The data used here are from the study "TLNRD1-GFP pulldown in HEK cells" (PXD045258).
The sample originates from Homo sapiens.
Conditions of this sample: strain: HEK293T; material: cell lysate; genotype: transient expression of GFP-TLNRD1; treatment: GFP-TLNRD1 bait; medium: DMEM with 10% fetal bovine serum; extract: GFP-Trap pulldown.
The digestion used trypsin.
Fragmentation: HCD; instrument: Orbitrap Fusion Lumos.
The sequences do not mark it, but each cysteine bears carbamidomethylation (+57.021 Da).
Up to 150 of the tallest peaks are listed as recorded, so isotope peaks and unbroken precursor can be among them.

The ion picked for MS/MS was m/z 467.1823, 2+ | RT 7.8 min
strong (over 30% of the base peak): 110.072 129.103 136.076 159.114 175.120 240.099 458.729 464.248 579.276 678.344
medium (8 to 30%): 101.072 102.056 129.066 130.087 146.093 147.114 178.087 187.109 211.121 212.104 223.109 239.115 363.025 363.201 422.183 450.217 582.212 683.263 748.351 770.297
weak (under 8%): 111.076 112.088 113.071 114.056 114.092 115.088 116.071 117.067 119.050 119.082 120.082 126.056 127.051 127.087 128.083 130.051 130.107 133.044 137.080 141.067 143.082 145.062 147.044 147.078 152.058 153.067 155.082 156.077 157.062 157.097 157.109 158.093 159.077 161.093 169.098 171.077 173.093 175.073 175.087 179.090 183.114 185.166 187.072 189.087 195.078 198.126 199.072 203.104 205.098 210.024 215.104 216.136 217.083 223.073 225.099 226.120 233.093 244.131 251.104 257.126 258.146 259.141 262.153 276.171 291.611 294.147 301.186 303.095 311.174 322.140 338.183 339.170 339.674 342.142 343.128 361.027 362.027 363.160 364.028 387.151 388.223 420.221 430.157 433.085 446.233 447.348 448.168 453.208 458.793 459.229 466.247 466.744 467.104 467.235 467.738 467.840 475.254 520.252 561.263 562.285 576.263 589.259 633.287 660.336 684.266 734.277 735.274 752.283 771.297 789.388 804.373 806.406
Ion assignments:
175.120 → y1 +R
262.153 → y2 +S
422.183 → y3 +C
582.212 → y4 +C
291.611 → y4^2
683.263 → y5 +T
770.297 → y6 +S
251.104 → b2 +YS
157.109 → y1-18
158.093 → y1-17
752.283 → y6-18
233.093 → b2-18
223.109 → a2
112.088 → immonium R-17
133.044 → immonium C(cam)
136.076 → immonium Y
137.080 → immonium Y isotope
684.266 → y5 isotope
771.297 → y6 isotope
Suggested sequence: YSTCCSR (99%)
PTMs: only the fixed ones; Chemical formula: C35H56N12O14S2; Monoisotopic mass: 932.3480 Da; Precursor error: +2.2 ppm; Residues whose order the peaks leave open: none